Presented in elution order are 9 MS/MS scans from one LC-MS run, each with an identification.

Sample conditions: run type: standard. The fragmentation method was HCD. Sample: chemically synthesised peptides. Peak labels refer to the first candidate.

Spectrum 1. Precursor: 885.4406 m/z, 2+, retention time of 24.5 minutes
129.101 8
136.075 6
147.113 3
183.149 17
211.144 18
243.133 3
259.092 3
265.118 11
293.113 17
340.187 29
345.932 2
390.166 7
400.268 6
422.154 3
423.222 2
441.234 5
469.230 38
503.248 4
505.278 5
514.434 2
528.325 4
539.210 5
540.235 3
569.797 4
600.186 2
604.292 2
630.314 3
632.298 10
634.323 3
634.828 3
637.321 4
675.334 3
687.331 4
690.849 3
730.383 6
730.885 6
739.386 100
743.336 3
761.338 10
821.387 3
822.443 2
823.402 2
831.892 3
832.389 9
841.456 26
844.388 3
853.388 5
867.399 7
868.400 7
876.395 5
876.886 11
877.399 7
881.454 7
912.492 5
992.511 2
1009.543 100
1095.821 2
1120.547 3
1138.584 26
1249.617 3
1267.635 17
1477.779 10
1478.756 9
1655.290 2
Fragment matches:
  739.386 y13++
  1009.543 y9
  469.230 int(EPLE)
  340.187 int(EPL)
  1138.584 y10
  841.456 y7
  211.144 int(PL)
  183.149 int(PL-CO)
  1267.635 y11
  293.113 b2
  265.118 a2
  761.338 b6
  1477.779 y13
  632.298 b5
  129.101 y1-H2O
  390.166 b3
  136.075 Y immonium
  730.885 y13-H2O++ M+1
  730.383 y13-H2O++
  400.268 y3
  912.492 y8
  505.278 y9++
  637.321 int(PLEEPA)
  569.797 y10++
  528.325 y4
  503.248 b4
  259.092 int(EE)
  1249.617 y11-H2O
  147.113 y1
  634.828 y11++ M+1
  243.133 int(LE)
  634.323 y11++
  992.511 y9-NH3
Peptide: YEPLEEPAPSEQPRK
Confidence: 99%
Close rivals: none
Precursor mass error: +2.0 ppm; Backbone bonds with an ion: 10 of 14; Order not fixed by the main ion series: Y1-E2, P9-E11, P13-R14

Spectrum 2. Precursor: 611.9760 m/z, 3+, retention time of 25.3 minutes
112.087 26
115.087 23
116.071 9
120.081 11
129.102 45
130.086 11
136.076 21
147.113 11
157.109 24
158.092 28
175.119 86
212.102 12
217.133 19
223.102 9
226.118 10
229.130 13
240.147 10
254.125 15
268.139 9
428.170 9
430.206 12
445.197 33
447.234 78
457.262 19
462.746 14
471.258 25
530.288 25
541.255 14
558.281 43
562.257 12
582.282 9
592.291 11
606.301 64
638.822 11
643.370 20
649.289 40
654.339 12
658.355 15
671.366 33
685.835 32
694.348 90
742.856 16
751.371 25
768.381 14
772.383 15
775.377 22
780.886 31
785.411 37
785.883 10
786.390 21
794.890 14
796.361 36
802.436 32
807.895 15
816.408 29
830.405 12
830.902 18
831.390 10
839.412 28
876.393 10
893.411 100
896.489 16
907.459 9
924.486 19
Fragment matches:
  893.411 y8
  694.348 b11++
  175.119 y1
  447.234 y4
  606.301 p-NH3+++
  558.281 b4
  649.289 y6
  785.411 b6
  796.361 y7
  445.197 b3
  671.366 b5
  685.835 b11-NH3++
  158.092 y1-NH3
  839.412 y14++
  112.087 R-NH3 immonium
  530.288 a4
  471.258 b7++
  751.371 b12++
  157.109 y1-H2O
  775.377 y13++
  643.370 a5
  924.486 b7-NH3
  830.902 y14-NH3++
  742.856 b12-NH3++
  768.381 b6-NH3
  794.890 b13++
  462.746 b7-NH3++
  541.255 b4-NH3
  229.130 y2-NH3
  430.206 y4-NH3
  562.257 y5
  654.339 b5-NH3
  830.405 b14++
  638.822 y11++
  120.081 F immonium
  785.883 b13-H2O++
  876.393 y8-NH3
  223.102 b3++
  582.282 y10++
  428.170 b3-NH3
  268.139 b2-NH3
Peptide: RQC(cam)LLNRPFSDNSAR
Confidence: 99%
Close rivals: none
Precursor mass error: -0.1 ppm; Backbone bonds with an ion: 14 of 14; Order not fixed by the main ion series: none

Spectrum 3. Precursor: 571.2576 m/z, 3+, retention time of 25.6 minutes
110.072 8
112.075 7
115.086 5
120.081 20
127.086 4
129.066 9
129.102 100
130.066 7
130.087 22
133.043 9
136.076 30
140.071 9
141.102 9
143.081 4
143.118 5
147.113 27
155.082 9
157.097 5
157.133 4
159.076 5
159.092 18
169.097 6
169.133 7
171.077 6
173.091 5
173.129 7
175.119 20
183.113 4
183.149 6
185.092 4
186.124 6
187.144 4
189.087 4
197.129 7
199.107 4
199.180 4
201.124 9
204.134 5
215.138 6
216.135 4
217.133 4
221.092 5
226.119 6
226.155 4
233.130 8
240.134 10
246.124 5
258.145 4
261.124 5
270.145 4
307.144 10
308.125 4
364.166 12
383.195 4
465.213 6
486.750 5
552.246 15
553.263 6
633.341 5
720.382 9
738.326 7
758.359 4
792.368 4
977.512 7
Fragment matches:
  129.102 y1-H2O
  147.113 y1
  130.087 y1-NH3
  159.092 W immonium
  552.246 y5
  364.166 y3
  307.144 y2
  133.043 C(cam) immonium
  129.066 b2
  738.326 y6
  465.213 y4
Peptide: GAGGRWNSTSWSTGC(cam)K
Confidence: 90%
Close rivals: none
Precursor mass error: -1.3 ppm; Backbone bonds with an ion: 7 of 15; Order not fixed by the main ion series: G1-A2, G3-S10

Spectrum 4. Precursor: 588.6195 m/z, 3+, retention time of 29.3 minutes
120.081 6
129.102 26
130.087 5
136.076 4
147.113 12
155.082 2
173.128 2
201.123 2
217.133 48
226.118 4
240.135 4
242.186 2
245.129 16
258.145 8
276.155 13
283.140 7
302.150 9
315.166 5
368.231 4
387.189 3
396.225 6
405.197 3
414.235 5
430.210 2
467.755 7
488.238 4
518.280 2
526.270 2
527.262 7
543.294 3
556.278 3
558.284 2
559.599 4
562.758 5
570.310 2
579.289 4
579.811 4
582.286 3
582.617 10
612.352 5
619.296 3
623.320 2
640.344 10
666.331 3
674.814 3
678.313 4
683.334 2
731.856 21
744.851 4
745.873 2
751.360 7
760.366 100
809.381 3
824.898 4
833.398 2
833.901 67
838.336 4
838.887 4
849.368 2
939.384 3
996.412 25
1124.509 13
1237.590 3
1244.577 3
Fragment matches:
  760.366 y13++
  833.901 y14++
  217.133 a2
  129.102 y1-H2O
  996.412 y8
  731.856 y12++
  245.129 b2
  276.155 y2
  1124.509 y9
  147.113 y1
  640.344 b6
  582.617 p-H2O+++
  302.150 b3
  258.145 y2-H2O
  527.262 b5
  751.360 y13-H2O++
  283.140 int(GPQ)
  120.081 F immonium
  396.225 int(GPQI)
  562.758 y9++
  130.087 y1-NH3
  612.352 a6
  744.851 b13++
  226.118 int(PQ)
  488.238 y12+++
  838.336 y6
  678.313 y5
  824.898 y14-H2O++
  1237.590 y10
  405.197 y3
  619.296 y10++
  939.384 y7
  809.381 b14++
  674.814 y11-NH3++
  387.189 y3-H2O
  683.334 y11++
  518.280 y4
  155.082 int(GP)
  430.210 int(FGPQ)
  242.186 int(IK)
  623.320 b6-NH3
Peptide: PFGPQIKGTC(cam)C(cam)LEEK
Confidence: 99%
Close rivals: none
Precursor mass error: -0.9 ppm; Backbone bonds with an ion: 14 of 14; Order not fixed by the main ion series: none

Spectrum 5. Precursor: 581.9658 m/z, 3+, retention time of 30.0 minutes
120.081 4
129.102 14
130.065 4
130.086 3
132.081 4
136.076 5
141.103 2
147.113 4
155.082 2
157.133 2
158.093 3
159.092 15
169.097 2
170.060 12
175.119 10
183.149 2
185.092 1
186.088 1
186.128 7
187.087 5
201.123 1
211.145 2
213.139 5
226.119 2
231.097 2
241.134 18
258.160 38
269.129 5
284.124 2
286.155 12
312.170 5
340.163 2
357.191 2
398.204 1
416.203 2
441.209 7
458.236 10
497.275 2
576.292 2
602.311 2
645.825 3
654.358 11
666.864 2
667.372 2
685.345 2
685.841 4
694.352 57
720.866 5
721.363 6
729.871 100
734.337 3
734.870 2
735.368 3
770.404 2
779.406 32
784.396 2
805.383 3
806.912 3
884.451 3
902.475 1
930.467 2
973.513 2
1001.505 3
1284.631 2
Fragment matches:
  729.871 y13++
  694.352 y12++
  258.160 a2
  779.406 y14++
  159.092 W immonium
  286.155 b2
  654.358 y6
  175.119 y1
  458.236 y4
  441.209 y4-NH3
  721.363 y13-NH3++
  720.866 b13++
  136.076 Y immonium
  685.841 y12-NH3++
  645.825 y11++
  884.451 y8
  158.093 y1-NH3
  576.292 p-NH3+++
  357.191 b3
  685.345 y12-H2O++
  284.124 int(PGE)
  231.097 int(TE)
  141.103 int(AP-CO)
  169.097 int(AP)
  155.082 int(PG)
  602.311 y10++
  770.404 y14-H2O++
  185.092 int(PS)
Peptide: WVAPSYRTEPVPGER
Confidence: 99%
Close rivals: none
Precursor mass error: +0.9 ppm; Backbone bonds with an ion: 10 of 14; Order not fixed by the main ion series: Y6-R7, T8-E9, P10-V11, P12-G13

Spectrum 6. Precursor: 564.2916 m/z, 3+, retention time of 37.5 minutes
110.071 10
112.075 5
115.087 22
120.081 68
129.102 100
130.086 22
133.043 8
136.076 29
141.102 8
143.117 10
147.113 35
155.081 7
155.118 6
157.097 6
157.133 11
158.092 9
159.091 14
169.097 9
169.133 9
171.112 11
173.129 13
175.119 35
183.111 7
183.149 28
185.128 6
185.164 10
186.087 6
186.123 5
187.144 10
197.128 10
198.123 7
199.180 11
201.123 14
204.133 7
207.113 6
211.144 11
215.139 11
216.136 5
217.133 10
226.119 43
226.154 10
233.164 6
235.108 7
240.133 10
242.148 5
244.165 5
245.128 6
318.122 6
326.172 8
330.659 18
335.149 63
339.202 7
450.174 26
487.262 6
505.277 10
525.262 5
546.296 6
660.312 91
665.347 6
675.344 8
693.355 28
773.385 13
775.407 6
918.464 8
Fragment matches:
  660.312 y5
  120.081 F immonium
  335.149 y2
  175.119 y1
  693.355 b7
  450.174 y3
  330.659 y5++
  158.092 y1-NH3
  326.172 int(PLD)
  918.464 b9
  133.043 C(cam) immonium
  675.344 b7-H2O
  339.202 int(PQL)
  318.122 y2-NH3
Peptide: TSKAASFPQLPLDC(cam)R
Confidence: 99%
Close rivals: none
Precursor mass error: +1.3 ppm; Backbone bonds with an ion: 6 of 14; Order not fixed by the main ion series: T1-F7, P8-Q9, P11-L12

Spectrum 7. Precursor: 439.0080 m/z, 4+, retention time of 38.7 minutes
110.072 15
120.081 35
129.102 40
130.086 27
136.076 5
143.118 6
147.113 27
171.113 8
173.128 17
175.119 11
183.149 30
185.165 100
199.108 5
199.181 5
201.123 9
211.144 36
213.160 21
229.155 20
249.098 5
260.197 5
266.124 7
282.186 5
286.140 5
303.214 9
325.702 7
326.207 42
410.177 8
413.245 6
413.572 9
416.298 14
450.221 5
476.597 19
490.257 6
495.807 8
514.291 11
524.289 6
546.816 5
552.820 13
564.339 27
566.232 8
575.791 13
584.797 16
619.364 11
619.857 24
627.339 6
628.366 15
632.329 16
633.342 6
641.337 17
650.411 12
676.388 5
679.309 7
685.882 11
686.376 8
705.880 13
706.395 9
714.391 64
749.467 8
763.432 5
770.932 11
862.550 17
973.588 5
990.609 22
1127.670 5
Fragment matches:
  185.165 a2
  714.391 y12++
  129.102 y1-H2O
  120.081 F immonium
  130.086 y1-NH3
  564.339 y9++
  147.113 y1
  619.857 y10-NH3++
  990.609 y8
  213.160 b2
  476.597 y12+++
  173.128 int(SI-CO)
  862.550 y7
  110.072 H immonium
  628.366 y10++
  705.880 y12-NH3++
  514.291 y13+++
  685.882 y11++
  619.364 y10-H2O++
  770.932 y13++
  201.123 int(SI)
  495.807 y8++
  749.467 y6
  171.113 int(LG)
  266.124 int(QH)
  325.702 y5++
  143.118 int(LG-CO)
  973.588 y8-NH3
  286.140 int(LGD)
  260.197 y2
  1127.670 y9
Peptide: LVLGDQHQLVRFSIK
Confidence: 99%
Close rivals: none
Precursor mass error: -1.0 ppm; Backbone bonds with an ion: 11 of 14; Order not fixed by the main ion series: L1-V2, R11-S13

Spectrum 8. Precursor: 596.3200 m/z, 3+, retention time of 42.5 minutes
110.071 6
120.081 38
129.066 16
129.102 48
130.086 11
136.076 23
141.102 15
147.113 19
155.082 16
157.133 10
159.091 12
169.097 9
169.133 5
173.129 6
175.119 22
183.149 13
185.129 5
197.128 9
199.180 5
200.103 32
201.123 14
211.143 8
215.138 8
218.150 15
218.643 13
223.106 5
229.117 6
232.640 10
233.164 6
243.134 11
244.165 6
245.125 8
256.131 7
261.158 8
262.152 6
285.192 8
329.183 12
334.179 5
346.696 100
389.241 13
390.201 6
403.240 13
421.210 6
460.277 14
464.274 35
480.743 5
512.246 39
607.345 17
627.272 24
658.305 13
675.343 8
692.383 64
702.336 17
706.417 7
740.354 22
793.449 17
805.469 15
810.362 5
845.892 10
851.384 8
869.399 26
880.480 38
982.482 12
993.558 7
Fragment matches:
  346.696 b6++
  692.383 b6
  512.246 y4
  464.274 b4
  869.399 y7
  627.272 y5
  136.076 Y immonium
  175.119 y1
  740.354 y6
  805.469 b7
  201.123 int(ID-CO)
  403.240 b7++
  982.482 y8
  243.134 int(LE)
  232.640 b4++
  245.125 y2-NH3
  215.138 int(LE-CO)
  851.384 y7-H2O
  110.071 H immonium
  229.117 int(ID)
  262.152 y2
Peptide: GRIHIDILELDSYSR
Confidence: 99%
Close rivals: none
Precursor mass error: +0.5 ppm; Backbone bonds with an ion: 9 of 14; Order not fixed by the main ion series: G1-H4, I5-D6, S12-Y13

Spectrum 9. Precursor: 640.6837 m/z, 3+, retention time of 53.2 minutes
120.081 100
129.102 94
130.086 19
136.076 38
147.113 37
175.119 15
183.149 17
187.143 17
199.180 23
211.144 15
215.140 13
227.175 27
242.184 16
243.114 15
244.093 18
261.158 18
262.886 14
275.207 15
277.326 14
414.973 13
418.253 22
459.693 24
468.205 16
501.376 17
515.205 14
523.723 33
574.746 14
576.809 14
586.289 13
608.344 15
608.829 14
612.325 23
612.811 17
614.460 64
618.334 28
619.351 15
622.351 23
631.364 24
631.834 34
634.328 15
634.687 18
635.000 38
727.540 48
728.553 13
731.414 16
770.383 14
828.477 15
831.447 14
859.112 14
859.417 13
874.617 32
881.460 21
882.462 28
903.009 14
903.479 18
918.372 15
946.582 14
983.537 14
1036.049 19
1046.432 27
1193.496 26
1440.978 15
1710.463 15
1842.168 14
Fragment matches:
  120.081 F immonium
  129.102 y1-H2O
  614.460 y5
  727.540 y6
  635.000 p-NH3+++
  147.113 y1
  523.723 b8++
  874.617 y7
  1046.432 b8
  1193.496 b9
  459.693 b7++
  130.086 y1-NH3
  244.093 b2
  634.687 p-H2O+++
  501.376 y4
  918.372 b7
  275.207 y2
  515.205 b8-NH3++
  903.009 y14++
Peptide: DQEHFFNQFILILKK
Confidence: 99%
Close rivals: none
Precursor mass error: -0.6 ppm; Backbone bonds with an ion: 9 of 14; Order not fixed by the main ion series: E3-N7